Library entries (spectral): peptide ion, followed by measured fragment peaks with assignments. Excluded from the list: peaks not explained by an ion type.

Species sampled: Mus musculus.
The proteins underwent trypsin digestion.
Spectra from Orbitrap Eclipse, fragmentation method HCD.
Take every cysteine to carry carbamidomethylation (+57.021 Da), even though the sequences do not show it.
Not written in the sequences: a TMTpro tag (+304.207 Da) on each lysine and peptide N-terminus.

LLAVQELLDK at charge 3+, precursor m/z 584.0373
(228.134,6) internal-VQ,(258.108,19) internal-QE,(305.214,16) intact tag,(357.177,4) internal-VQE,(390.304,5) a1,(418.298,21) b1,(428.214,7) internal-AVQE,(451.319,43) y1,
(531.382,36) b2,(566.346,61) y2,(602.419,100) b3,(679.430,37) y3,(701.487,47) b4,(792.516,10) y4,(829.547,11) b5,(958.588,28) b6
Match confidence: confident, 99%